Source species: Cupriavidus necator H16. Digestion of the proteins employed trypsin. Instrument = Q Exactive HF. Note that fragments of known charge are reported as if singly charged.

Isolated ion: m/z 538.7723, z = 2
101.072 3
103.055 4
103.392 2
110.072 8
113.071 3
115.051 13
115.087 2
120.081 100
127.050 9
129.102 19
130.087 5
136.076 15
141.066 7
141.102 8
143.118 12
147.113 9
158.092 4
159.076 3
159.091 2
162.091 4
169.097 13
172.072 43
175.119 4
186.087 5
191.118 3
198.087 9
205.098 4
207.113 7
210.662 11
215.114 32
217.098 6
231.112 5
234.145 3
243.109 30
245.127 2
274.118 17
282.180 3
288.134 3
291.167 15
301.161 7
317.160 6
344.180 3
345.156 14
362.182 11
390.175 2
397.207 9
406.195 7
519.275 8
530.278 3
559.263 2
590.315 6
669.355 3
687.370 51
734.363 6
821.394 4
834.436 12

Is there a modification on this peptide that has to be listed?
No modification to report.

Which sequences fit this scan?
1. GGGAFPALDGSK (99%)

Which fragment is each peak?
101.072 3 ?
103.055 4 ?
103.392 2 ?
110.072 8 ?
113.071 3 ?
115.051 13 b2
115.087 2 ?
120.081 100 immonium F
127.050 9 ?
129.102 19 y1-H2O
130.087 5 y1-NH3
136.076 15 ?
141.066 7 ?
141.102 8 internal PA-CO
143.118 12 ?
147.113 9 y1
158.092 4 ?
159.076 3 ?
159.091 2 ?
162.091 4 ?
169.097 13 internal PA
172.072 43 b3
175.119 4 ?
186.087 5 internal GGA
191.118 3 ?
198.087 9 ?
205.098 4 ?
207.113 7 ?
210.662 11 ?
215.114 32 a4
217.098 6 ?
231.112 5 ?
234.145 3 y2
243.109 30 b4
245.127 2 internal FP
274.118 17 ?
282.180 3 internal PAL
288.134 3 ?
291.167 15 y3
301.161 7 ?
317.160 6 ?
344.180 3 ?
345.156 14 ?
362.182 11 a5
390.175 2 b5
397.207 9 internal PALD
406.195 7 y4
519.275 8 y5
530.278 3 ?
559.263 2 ?
590.315 6 y6
669.355 3 y7-H2O
687.370 51 y7
734.363 6 ?
821.394 4 ?
834.436 12 y8

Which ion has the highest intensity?
m/z 120.081: immonium F, the immonium ion of phenylalanine.

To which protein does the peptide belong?
Cytochrome c oxidase subunit 2 (ctaC, Q0KES8), residues 311 to 322.

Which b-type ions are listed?
b2, b3, b4 and b5.